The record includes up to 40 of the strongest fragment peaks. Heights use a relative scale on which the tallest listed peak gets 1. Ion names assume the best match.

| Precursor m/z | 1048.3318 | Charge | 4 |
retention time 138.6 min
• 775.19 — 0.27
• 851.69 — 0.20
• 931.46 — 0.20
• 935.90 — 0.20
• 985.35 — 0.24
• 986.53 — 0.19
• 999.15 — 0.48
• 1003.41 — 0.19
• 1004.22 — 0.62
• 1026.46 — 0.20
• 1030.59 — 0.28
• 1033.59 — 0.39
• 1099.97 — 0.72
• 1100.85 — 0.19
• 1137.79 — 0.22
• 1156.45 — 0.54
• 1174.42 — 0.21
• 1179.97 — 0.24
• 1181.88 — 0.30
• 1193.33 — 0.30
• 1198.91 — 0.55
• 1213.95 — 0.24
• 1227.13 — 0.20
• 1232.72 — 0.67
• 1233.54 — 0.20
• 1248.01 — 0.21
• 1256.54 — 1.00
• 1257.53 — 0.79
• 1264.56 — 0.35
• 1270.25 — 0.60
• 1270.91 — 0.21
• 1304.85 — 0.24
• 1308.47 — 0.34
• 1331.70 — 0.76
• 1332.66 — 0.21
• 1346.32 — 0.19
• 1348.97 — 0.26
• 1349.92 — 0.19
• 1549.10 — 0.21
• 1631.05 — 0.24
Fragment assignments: {"y7": 851.69, "y17++": 985.35, "y19++": 1099.97, "y20++": 1156.45, "b12": 1181.88, "y22++ or b36+++": 1256.54, "y14": 1631.05}
Shortlist:
1. VVAILTGNGLKDPDTAISLLDNPIKPLPNDKDSIIDYIK via the M+1 peak | 0.25
2. VVAILTGNGLKDPDTAISLLDN[Deamidated]PIKPLPNDKDSIIDYIK | 0.15
3. VVAILTGNGLKDPDTAISLLDNPIKPLPN[Deamidated]DKDSIIDYIK | 0.10
4. VVAILTGN[Deamidated]GLKDPDTAISLLDNPIKPLPNDKDSIIDYIK | 0.05
5. none of these | 0.45
Precursor neutral mass: 4189.298 Da (M+1 peak)

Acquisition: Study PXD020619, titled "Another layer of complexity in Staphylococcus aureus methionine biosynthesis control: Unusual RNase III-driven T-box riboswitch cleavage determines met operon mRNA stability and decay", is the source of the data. The analysed material came from Staphylococcus aureus subsp. aureus str. Newman. Conditions of this sample: strain: Newman; material: cells; medium: chemically defined medium without methionine; treatment: methionine addition after methionine deprivation; dose: 10 mM methionine; time: 240 min after methionine addition; method: Orbitrap Elite, label-free. For digestion, trypsin was used. The method of fragmentation was CID. Low-resolution MS/MS; allow 0.5 m/z on fragment masses.